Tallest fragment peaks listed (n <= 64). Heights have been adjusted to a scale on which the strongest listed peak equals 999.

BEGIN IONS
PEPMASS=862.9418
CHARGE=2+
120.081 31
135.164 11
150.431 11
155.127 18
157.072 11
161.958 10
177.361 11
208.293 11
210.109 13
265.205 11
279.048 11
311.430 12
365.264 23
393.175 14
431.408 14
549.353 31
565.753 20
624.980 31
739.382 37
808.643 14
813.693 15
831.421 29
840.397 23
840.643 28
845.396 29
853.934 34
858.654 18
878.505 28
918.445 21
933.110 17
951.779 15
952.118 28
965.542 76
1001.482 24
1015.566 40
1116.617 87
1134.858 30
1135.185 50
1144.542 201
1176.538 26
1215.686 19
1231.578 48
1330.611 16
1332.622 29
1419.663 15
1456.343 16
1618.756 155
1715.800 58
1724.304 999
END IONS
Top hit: FTC[Carbamidomethyl]TVTHTDLPSPLK[Label:13C(6)15N(2)] - high, 90%
PTMs: carbamidomethylation on C3 and a heavy SILAC label on K15
Molecular formula: C70[13C]6H121N17[15N]2O24S
Error: -0.2 ppm
Matched intensity: 13%
Bond coverage: 7 of 14
Neutral mass: 1723.869 Da
Residues the ladder does not order: F1-T4, T8-L10, P11-S12, P13-L14
Peak assignments:
* 120.081 = Imm-F
* 155.127 = y1
* 365.264 = y3
* 549.353 = y5
* 853.934 = precursor-18(2+)
* 878.505 = y8
* 1015.566 = y9
* 1116.617 = y10
* 1176.538 = b10
* 1215.686 = y11

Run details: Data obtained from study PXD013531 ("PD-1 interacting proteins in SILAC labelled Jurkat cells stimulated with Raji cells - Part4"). This sample is of Homo sapiens origin. Protein digestion was performed with trypsin. MS/MS acquired on Orbitrap Fusion Lumos. Multiply charged fragments may be listed at their singly charged m/z, since the data were charge-deconvoluted.